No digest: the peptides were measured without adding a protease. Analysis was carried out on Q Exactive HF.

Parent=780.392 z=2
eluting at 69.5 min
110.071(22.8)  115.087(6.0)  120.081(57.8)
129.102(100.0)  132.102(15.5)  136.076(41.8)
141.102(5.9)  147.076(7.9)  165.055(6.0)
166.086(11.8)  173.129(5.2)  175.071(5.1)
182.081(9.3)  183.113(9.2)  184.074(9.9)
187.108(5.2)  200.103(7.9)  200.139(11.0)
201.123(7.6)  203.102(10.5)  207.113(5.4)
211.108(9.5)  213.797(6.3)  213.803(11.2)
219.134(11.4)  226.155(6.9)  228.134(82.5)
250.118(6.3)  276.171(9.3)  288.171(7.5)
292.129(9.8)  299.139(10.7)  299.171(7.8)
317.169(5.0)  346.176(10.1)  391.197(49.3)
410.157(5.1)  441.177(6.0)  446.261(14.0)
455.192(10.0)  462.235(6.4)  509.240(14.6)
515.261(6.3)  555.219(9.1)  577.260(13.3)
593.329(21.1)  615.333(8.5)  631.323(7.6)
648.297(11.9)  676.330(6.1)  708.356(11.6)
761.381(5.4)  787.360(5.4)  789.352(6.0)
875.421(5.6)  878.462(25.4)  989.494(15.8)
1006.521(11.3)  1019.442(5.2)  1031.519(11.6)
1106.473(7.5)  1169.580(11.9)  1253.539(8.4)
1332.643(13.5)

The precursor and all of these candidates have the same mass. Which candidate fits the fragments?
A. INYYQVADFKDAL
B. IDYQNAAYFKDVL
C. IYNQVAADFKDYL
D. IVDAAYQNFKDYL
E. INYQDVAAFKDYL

Selected: A, INYYQVADFKDAL. The b and y ion matches total 10 for A, 1 for B, 4 for C, 3 for D and 6 for E.

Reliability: 0.99
Peak annotations: F immonium 120.081, y1 132.102, Y immonium 136.076, a2 200.139, b2-NH3 211.108, b2 228.134, int. FK 276.171, int. YQ 292.129, int. QVA 299.171, b3 391.197, int. NYY 441.177, y4 446.261, int. YYQ 455.192, int. YQVA 462.235, y5 593.329, y6 708.356, y7-H2O 761.381, y8 878.462, y9-NH3 989.494, y9 1006.521, y10 1169.580, y11 1332.643